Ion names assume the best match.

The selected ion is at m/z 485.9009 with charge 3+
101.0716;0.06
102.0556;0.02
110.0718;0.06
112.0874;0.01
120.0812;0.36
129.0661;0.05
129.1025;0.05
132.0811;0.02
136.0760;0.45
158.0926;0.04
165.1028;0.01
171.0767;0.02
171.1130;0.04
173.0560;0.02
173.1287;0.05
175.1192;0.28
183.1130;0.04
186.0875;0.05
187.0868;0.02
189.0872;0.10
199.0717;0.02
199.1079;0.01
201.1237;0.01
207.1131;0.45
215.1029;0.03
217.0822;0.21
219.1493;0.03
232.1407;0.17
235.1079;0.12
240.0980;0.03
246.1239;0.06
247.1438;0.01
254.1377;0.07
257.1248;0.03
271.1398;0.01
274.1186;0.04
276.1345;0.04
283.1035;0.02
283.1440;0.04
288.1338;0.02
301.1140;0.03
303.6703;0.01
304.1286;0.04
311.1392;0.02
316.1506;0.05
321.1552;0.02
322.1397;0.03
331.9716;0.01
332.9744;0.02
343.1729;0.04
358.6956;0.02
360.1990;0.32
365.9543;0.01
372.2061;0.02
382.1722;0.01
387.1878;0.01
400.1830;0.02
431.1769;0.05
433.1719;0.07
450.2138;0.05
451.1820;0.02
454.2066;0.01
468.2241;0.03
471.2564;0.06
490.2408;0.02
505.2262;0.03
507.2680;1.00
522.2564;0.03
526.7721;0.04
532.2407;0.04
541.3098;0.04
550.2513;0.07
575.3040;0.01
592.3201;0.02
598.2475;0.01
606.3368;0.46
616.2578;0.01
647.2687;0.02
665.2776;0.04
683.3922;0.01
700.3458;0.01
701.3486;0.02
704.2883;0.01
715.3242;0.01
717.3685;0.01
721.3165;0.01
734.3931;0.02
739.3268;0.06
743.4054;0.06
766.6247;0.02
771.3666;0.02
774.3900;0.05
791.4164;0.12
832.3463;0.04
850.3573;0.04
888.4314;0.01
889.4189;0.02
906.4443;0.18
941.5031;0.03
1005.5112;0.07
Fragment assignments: 101.0716 [immonium Q]; 102.0556 [immonium E]; 112.0874 [immonium R-17]; 120.0812 [immonium F]; 136.0760 [immonium Y]; 158.0926 [y1-17]; 173.0560 [internal DG]; 175.1192 [y1]; 186.0875 [internal GQ]; 189.0872 [internal SE-28]; 199.0717 [internal SE-18]; 207.1131 [a2]; 215.1029 [internal VD]; 217.0822 [internal SE]; 219.1493 [internal VF-28]; 232.1407 [y2]; 235.1079 [b2]; 247.1438 [internal VF]; 254.1377 [y4(2+)]; 276.1345 [internal FQ]; 301.1140 [internal DGQ]; 303.6703 [y5(2+)]; 304.1286 [b3-18]; 316.1506 [internal SEV]; 322.1397 [b3]; 343.1729 [y3-17]; 360.1990 [y3]; 400.1830 [internal VDGQ]; 431.1769 [internal SEVD]; 433.1719 [b4-18]; 451.1820 [b4]; 490.2408 [y4-17]; 507.2680 [y4]; 522.2564 [a5]; 532.2407 [b5-18]; 550.2513 [b5]; 606.3368 [y5]; 647.2687 [b6-18]; 665.2776 [b6]; 704.2883 [b7-18]; 717.3685 [y6-17]; 734.3931 [y6]; 774.3900 [y7-17]; 791.4164 [y7]; 832.3463 [b8-18]; 850.3573 [b8]; 888.4314 [y8-18]; 889.4189 [y8-17]; 906.4443 [y8]; 1005.5112 [y9]
Peptide call: AYSEVDGQVFQGR [0.99]
PTMs: none | Elemental formula: C63H94N18O22 | Intensity explained: 80% | Protein: Probable RNA-binding protein 19 (RBM19, Q9Y4C8) | Order taken from the database: A1-Y2

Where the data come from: Taxonomy: Homo sapiens. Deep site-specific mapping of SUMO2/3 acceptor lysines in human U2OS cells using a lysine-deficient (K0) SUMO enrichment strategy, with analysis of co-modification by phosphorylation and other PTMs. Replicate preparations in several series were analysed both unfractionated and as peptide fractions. Experimental condition: strain: U2OS; material: cells; method: Q Exactive HF; fraction: F2. Digestion was done with trypsin. Frag. method: HCD.